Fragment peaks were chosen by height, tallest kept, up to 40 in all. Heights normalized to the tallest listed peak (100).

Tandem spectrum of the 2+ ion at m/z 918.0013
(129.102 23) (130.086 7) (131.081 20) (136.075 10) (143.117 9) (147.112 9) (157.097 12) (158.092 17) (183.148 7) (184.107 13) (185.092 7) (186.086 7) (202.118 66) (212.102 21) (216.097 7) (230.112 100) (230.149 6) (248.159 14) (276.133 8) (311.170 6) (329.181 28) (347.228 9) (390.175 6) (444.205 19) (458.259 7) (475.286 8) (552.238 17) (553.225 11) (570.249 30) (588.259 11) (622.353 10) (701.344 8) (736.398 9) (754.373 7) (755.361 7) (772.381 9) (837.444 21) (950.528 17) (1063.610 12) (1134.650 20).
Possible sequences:
1. (+57.02)-TAVDSGIALLTNFQVTK, 0.70
2. other, 0.30
Precursor neutral mass: 1833.988 Da
Annotation: y1-H2O (129.102), y1-NH3 (130.086), a1 (131.081), y1 (147.112), a2 (202.118), b2-H2O (212.102), TN internal (216.097), b2 (230.112), y2-H2O (230.149), y2 (248.159), FQ internal (276.133), b3-H2O (311.170), b3 (329.181), y3 (347.228), NFQ internal (390.175), b4 (444.205), y4-NH3 (458.259), y4 (475.286), b6-H2O (570.249), b6 (588.259), y5 (622.353), b7 (701.344), y6 (736.398), b8-H2O (754.373), b8 (772.381), y7 (837.444), y8 (950.528), y9 (1063.610), y10 (1134.650)

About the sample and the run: Sample conditions: genotype: wild type. The proteins were cleaved with trypsin. Fragmented by HCD.